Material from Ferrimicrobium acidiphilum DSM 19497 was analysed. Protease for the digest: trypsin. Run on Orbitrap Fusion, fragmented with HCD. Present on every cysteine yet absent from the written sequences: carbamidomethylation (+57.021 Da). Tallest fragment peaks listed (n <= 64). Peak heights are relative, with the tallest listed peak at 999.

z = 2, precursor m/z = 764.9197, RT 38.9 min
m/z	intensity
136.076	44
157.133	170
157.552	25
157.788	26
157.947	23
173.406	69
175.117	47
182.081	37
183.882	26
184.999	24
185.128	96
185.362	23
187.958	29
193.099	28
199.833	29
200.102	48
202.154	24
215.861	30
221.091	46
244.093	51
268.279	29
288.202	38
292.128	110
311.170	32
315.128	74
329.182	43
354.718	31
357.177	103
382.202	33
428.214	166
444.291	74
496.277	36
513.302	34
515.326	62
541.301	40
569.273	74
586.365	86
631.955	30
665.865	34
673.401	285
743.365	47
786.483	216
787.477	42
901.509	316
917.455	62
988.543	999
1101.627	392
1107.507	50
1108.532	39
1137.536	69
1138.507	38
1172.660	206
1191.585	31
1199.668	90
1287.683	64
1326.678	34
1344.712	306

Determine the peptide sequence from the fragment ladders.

Given a precursor m/z of 764.9197 and a charge of 2+, the neutral mass equals 1527.825 Da.

Starting from water plus a proton (19.018), the y series reads from the C-terminus:
y1 175.117: +156.099 = R
y2 288.202: +113.085 = L/I
y 444.291: +156.089 = possibly R, or G + V (order not shown)
y 515.326: +71.035 = A
y 586.365: +71.039 = A
y 673.401: +87.036 = S
y 786.483: +113.082 = L/I
y 901.509: +115.026 = D
y 988.543: +87.034 = S
y 1101.627: +113.084 = L/I
y 1172.660: +71.033 = A
y 1287.683: +115.023 = D
y 1344.712: +57.029 = G
From: last y ion; to: whole peptide (MH+); difference: 184.12 = possibly A + L/I (order not shown)

Series: b; read from: N-terminus; start: a proton (1.007):
b2 185.128: +184.121 = possibly A + L/I (order not shown)
b4 357.177: +172.049 = possibly D + G (order not shown)
b5 428.214: +71.037 = A
b6 541.301: +113.087 = L/I
b8 743.365: +202.064 = possibly A + M, or D + S (order not shown)

Result: {184.121}GDALSDLSAA{156.089}LR, incomplete where a mass is shown. I and L are not distinguished.

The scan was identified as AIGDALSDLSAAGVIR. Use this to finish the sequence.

184.121 = AI (calculated 184.121)
156.089 = GV (calculated 156.090)
Its calculated mass is 1527.826 Da, and the precursor gives 1527.825.

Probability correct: 0.99
Explained peaks:
157.133,a2
175.117,y1
185.128,b2
200.102,internal AAG
244.093,internal GDA
288.202,y2
329.182,a4
357.177,b4
428.214,b5
444.291,y4
513.302,a6
515.326,y5
541.301,b6
586.365,y6
673.401,y7
743.365,b8
786.483,y8
901.509,y9
988.543,y10
1101.627,y11
1172.660,y12
1287.683,y13
1344.712,y14